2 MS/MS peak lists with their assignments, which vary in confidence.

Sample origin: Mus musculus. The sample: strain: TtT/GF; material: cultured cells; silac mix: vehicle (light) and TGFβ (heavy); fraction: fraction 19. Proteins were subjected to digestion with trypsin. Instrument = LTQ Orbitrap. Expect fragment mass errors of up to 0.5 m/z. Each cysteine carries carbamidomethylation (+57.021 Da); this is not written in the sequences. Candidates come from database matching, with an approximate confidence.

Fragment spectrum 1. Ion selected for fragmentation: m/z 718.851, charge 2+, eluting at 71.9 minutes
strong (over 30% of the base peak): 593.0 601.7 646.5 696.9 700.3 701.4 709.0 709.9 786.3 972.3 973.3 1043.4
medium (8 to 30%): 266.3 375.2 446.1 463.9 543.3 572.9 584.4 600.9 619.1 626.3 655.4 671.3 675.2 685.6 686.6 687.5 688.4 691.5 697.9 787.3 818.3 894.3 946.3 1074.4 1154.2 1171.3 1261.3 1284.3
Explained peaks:
y2+: 266.3
y4+: 543.3
y5+: 671.3
y6+: 818.3
y7+: 946.3
y8+: 1074.4
y9++: 601.7
y10++: 675.2
b5+: 619.1
b7+: 894.3
b9+: 1171.3
Putative peptide: SFQQQM(+15.99)QNYLK(+6.02) (0.99)
Intensity explained: 21%; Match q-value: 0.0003; Organism: Mus musculus; Residues whose order the peaks leave open: N8-Y9, L10-K11

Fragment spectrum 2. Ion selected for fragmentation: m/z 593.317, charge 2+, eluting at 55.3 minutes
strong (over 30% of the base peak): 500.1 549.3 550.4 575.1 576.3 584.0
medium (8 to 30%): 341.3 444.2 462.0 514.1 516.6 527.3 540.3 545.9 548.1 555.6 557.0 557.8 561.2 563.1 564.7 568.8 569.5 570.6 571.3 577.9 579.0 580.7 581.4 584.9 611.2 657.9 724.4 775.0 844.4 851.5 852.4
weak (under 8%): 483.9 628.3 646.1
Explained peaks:
y5+: 540.3
y6+: 611.2
y7+: 724.4
y9+: 852.4
y10++: 500.1
b5+: 462.0
b6+: 575.1
b7+: 646.1
b5-H2O+: 444.2
b7-H2O+: 628.3
prec-H2O++: 584.0
Putative peptide: SVM(+15.99)GALASQATK(+6.02) (0.75); something else (0.25)